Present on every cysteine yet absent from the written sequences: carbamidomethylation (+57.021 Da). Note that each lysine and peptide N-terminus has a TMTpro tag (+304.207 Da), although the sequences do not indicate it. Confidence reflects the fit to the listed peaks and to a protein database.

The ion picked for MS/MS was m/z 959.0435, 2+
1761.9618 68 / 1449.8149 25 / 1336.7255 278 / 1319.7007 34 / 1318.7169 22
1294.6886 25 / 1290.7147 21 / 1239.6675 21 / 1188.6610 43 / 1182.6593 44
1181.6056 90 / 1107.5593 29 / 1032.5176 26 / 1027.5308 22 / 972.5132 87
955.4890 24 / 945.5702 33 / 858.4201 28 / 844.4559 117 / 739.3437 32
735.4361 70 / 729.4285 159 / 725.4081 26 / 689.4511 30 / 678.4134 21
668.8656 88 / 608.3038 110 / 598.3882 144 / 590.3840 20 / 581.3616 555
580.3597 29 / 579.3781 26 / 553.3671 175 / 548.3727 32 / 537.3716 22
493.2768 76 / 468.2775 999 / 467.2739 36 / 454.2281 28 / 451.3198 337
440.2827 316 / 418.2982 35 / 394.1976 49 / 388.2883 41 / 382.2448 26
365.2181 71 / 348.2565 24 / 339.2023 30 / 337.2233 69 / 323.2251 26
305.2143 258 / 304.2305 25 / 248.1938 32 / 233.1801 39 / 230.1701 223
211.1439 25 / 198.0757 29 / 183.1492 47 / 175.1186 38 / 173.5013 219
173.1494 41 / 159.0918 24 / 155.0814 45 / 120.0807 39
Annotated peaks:
451.3198: y1+
598.3882: y2+
729.4285: y3+
844.4559: y4+
972.5132: y5+
1182.6593: y7+
1239.6675: y8+
1336.7255: y9+
668.8656: y9++
1449.8149: y10+
725.4081: y10++
468.2775: b1+
581.3616: b2+
678.4134: b3+
735.4361: b4+
945.5702: b6+
1188.6610: b8+
1319.7007: b9+
955.4890: y5-NH3+
1318.7169: y9-H2O+
440.2827: a1+
553.3671: a2+
155.0814: internal PG
183.1492: internal LP-CO
211.1439: internal LP
339.2023: internal PLQ
365.2181: internal LPGP
454.2281: internal PLQD
493.2768: internal PGPLQ
608.3038: internal PGPLQD
120.0807: immonium F
305.2143: tag ion
ID: YLPGPLQDMFK
Estimated confidence: 99%
Modified residues: only the fixed ones | Order not fixed by the main ion series: P5-L6

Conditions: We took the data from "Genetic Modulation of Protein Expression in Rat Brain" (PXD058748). The sample originates from Rattus norvegicus. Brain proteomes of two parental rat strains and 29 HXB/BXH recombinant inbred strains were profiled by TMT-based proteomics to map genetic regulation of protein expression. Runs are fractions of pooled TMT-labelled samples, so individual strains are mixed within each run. Sample details: material: whole brain. Proteolysis: trypsin. Instrument = Orbitrap Fusion; fragmentation = HCD.